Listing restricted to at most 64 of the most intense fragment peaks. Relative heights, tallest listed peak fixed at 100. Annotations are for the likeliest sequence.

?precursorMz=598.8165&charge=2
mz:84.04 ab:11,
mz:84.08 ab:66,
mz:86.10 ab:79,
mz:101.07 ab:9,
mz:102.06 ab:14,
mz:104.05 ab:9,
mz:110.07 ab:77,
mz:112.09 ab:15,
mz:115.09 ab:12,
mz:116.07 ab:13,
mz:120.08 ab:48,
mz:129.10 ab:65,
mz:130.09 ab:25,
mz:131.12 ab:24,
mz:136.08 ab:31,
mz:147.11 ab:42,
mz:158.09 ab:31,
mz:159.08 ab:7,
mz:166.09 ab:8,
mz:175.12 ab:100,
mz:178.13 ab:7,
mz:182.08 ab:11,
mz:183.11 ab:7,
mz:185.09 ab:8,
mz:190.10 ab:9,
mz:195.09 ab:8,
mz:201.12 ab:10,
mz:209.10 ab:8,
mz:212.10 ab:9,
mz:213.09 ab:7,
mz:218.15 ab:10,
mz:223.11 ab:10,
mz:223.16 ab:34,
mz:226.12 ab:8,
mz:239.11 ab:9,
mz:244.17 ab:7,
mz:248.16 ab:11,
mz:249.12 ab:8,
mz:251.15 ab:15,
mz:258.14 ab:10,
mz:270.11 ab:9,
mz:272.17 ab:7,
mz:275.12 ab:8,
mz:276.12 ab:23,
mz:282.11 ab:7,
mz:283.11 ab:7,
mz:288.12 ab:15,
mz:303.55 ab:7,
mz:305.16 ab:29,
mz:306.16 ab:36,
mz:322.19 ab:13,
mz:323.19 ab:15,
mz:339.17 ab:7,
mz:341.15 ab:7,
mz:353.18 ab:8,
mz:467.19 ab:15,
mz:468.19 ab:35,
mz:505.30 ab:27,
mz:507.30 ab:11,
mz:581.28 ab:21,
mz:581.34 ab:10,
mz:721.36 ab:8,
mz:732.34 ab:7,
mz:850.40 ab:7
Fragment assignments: y_1 (147.11) | y_2 (248.16) | b_2 (251.15) | b_6 (721.36) | b_7 (850.40) | y_1-H2O (129.10) | y_1-NH3 (130.09) | a_2 (223.16) | imm(E-H2O) (84.04) | imm(K-NH3) (84.08) | imm(L/I) (86.10) | imm(E) (102.06) | imm(H) (110.07)
Peptide: HIELNNEVTK 0.70; something else 0.30

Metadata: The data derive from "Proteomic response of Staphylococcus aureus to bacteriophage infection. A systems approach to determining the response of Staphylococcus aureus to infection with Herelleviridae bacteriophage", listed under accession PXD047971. Sample origin: Staphylococcus aureus. The study asks how a phage-resistant clinical Staphylococcus aureus strain of sequence type 239 responds to infection with a Herelleviridae phage. Exponential cultures were either infected with phage vB_SauM-515A1 at MOI 10 or left uninfected for 30 min, in three biological replicates, and analysed by proteomics alongside transcriptomics. Conditions of this sample: strain: SA191REV (sequence type 239); material: cells; medium: LB. Proteins were subjected to digestion with trypsin. Acquisition was done on Q Exactive HF.